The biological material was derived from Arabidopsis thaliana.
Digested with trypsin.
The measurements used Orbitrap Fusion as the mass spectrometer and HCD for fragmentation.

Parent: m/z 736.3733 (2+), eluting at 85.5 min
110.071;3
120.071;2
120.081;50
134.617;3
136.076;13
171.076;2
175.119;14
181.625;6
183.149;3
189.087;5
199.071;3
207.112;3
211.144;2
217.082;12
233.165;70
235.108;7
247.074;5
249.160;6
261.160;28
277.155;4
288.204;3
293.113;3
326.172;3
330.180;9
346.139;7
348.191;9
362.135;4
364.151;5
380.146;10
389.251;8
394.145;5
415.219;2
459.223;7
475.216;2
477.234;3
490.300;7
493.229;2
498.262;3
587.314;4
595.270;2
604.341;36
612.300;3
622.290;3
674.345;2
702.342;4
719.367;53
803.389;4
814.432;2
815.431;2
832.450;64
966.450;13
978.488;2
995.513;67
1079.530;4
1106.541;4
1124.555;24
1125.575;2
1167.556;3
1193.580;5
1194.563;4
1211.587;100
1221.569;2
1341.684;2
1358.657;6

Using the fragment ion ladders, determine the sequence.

The precursor ion at m/z 736.3733 carries charge 2+, so its neutral mass is 1470.732 Da.

From a start of water plus a proton (19.018), the y ions read from the C-terminal end:
y1 175.119: +156.101 = R
y2 288.204: +113.085 = L/I
y3 389.251: +101.047 = T
y4 490.300: +101.049 = T
y5 604.341: +114.041 = N
y6 719.367: +115.026 = D
y7 832.450: +113.083 = L/I
y8 995.513: +163.063 = Y
y9 1124.555: +129.042 = E
y10 1211.587: +87.032 = S
y11 1358.657: +147.070 = F
From the last y ion to the whole peptide (MH+): 113.08 = L/I

Take a proton (1.007) as the start and read the b series from the N-terminus:
b2 261.160: +260.153 = a gap consistent with F + L/I
b3 348.191: +87.031 = S
b4 477.234: +129.043 = E

The peptide in the match is LFSEYLDNTTIR, at 1470.735 Da by calculation. The masses do not tell L from I, so that choice is not read from the ladders.

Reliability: confident
Assigned peaks: 120.081 F immonium; 136.076 Y immonium; 175.119 y1; 189.087 int. SE-CO; 199.071 int. SE-H2O; 207.112 int. FS-CO; 217.082 int. SE; 233.165 a2; 235.108 int. FS; 249.160 int. YL-CO; 261.160 b2; 277.155 int. YL; 288.204 y2; 293.113 int. EY; 330.180 b3-H2O; 346.139 int. FSE-H2O; 348.191 b3; 362.135 int. SEY-H2O; 364.151 int. FSE; 380.146 int. SEY; 389.251 y3; 459.223 b4-H2O; 477.234 b4; 490.300 y4; 493.229 int. SEYL; 498.262 y8^2; 587.314 y5-NH3; 604.341 y5; 622.290 b5-H2O; 702.342 y6-NH3; 719.367 y6; 815.431 y7-NH3; 832.450 y7; 978.488 y8-NH3; 995.513 y8; 1106.541 y9-H2O; 1124.555 y9; 1193.580 y10-H2O; 1194.563 y10-NH3; 1211.587 y10; 1358.657 y11